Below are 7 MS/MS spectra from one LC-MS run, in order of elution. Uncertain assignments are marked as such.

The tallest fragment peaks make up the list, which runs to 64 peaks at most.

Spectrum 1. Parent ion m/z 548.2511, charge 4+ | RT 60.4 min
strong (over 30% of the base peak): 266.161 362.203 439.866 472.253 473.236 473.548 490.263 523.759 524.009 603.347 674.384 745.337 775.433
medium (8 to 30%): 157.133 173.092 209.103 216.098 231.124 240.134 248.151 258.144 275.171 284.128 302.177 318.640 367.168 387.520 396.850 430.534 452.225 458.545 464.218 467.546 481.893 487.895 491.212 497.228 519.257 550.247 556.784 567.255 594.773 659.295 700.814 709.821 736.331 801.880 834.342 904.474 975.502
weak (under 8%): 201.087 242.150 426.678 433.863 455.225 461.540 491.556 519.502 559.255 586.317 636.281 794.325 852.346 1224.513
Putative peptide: HKGEDS(ph)SEKHAETALQSQK
Match probability: 85%
Close rivals: HKGEDSS(ph)EKHAETALQSQK (15%)
Theoretical neutral mass: 2188.9750 Da; Residues whose order the peaks leave open: H1-K2, G3-E4, S6-K9, Q18-K19
Marked peaks (top candidate):
173.092: y3-NH3++
201.087: int AE
209.103: int HA
216.098: int QS
242.150: int LQ
248.151: b2-H2O+
258.144: y2-NH3+
266.161: b2+
275.171: y2+
284.128: b5++
302.177: y5++
318.640: b6-H3PO4++
362.203: y3+
426.678: b8-H3PO4++
452.225: b4+
472.253: y4-H2O+
473.236: y4-NH3+
490.263: y4+
523.759: p-H3PO4++++
524.009: p-H3PO4++++ M+1
556.784: y10++
559.255: b10-H3PO4++
567.255: b5+
586.317: y5-NH3+
594.773: b11-H3PO4++
603.347: y5+
659.295: b12-H3PO4++
674.384: y6+
709.821: b13-H3PO4++
745.337: b14-H3PO4++
775.433: y7+
794.325: b14++
801.880: b15-H3PO4++
852.346: b8-H3PO4+
904.474: y8+
975.502: y9+

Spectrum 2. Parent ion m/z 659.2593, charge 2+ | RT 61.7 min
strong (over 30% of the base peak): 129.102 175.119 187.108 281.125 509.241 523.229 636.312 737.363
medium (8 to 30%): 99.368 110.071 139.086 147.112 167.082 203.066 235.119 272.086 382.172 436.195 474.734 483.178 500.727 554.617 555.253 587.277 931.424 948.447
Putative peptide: SDS(ph)PNTISTC(cam)R
Match probability: 99%
Theoretical neutral mass: 1316.5068 Da; Residues whose order the peaks leave open: S1-D2, P4-N5, T9-C10
Marked peaks:
175.119: y1+
203.066: b2+
272.086: b3-H3PO4+
436.195: y3+
474.734: y8++
483.178: b5-H3PO4+
509.241: y9-H3PO4++
523.229: y4+
636.312: y5+
737.363: y6+
931.424: y8-NH3+
948.447: y8+

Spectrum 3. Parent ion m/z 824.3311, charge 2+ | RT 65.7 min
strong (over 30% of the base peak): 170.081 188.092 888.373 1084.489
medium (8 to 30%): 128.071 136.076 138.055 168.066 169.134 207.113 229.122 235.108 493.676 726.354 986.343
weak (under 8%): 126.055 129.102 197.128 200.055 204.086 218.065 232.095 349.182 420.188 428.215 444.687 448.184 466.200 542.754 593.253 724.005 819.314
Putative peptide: YASGSPVPS(ph)EEDSSR
Match probability: 90%
Theoretical neutral mass: 1646.6461 Da; Residues whose order the peaks leave open: Y1-A2, S3-V7, P8-E10, E11-D12, S13-R15
Marked peaks:
136.076: imm. Y
169.134: int PV-CO
197.128: int PV
207.113: a2+
232.095: int SGS
235.108: b2+
349.182: y3+
444.687: y8-H3PO4++
448.184: b5-H2O+
493.676: y8++
542.754: y10-H3PO4++
593.253: y5+
888.373: y8-H3PO4+
986.343: y8+
1084.489: y10-H3PO4+

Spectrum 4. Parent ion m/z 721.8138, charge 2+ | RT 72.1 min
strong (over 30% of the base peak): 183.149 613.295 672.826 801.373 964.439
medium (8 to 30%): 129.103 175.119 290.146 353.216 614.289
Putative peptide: ST(ph)PIYSTPPEDR
Match probability: 70%
Close rivals: S(ph)TPIYSTPPEDR (20%)
Marked peaks (top candidate):
175.119: y1+
290.146: y2+
613.295: y5+
672.826: p-H3PO4++
801.373: y7+
964.439: y8+

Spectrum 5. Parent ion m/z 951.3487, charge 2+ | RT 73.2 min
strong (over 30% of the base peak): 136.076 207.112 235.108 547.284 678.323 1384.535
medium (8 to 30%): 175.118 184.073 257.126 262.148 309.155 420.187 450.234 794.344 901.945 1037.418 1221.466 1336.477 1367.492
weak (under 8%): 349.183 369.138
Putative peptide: YAGQYS(ph)DDEDMPTSSR
Match probability: 99%
Theoretical neutral mass: 1900.6823 Da; Residues whose order the peaks leave open: Y1-A2, G3-Q4, Y5-D7, D8-D10
Marked peaks:
136.076: imm. Y
175.118: y1+
207.112: a2+
235.108: b2+
257.126: int AGQ
262.148: y2+
349.183: y3+
420.187: b4+
450.234: y4+
547.284: y5+
678.323: y6+
1037.418: y9+
1221.466: y11-H3PO4+
1384.535: y12-H3PO4+

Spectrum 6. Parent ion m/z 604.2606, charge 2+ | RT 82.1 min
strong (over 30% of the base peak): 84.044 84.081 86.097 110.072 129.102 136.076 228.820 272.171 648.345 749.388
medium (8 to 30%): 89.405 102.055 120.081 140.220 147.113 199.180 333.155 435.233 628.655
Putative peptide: SGS(ph)FTGGVYPR
Match probability: 60%
Close rivals: S(ph)GSFTGGVYPR (30%)
Marked peaks (top candidate):
120.081: imm. F
136.076: imm. Y
272.171: y2+
435.233: y3+
648.345: y6+
749.388: y7+

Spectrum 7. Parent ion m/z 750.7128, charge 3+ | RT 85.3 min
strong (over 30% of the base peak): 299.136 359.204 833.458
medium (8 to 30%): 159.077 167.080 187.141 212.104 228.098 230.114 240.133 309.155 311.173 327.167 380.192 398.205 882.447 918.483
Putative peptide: ASASVAPGLQSSASAAVIRS(ph)PSR
Match probability: 20%
Close rivals: ASASVAPGLQSSAS(ph)AAVIRSPSR (10%); ASASVAPGLQSS(ph)ASAAVIRSPSR (10%); ASASVAPGLQS(ph)SASAAVIRSPSR (10%)
Marked peaks (top candidate):
159.077: b2+
212.104: b3-H2O+
230.114: b3+
299.136: b4-H2O+
359.204: y3+
398.205: y6++
833.458: y17-H3PO4++
882.447: y17++

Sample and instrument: This sample is of Caenorhabditis elegans origin. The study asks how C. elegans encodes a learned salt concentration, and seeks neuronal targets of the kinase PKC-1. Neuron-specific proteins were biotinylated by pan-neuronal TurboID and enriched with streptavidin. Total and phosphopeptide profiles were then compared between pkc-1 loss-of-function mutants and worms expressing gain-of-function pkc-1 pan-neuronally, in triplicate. Sample conditions: material: whole animals, neuronal proteins labelled by TurboID; genotype: pan-neuronal pkc-1(A160E) gain of function; pan-neuronal TurboID; time: young adult; extract: streptavidin-enriched proteins, phosphopeptides. The proteins were cleaved with trypsin. Acquisition details: instrument Q Exactive HF, fragmentation HCD.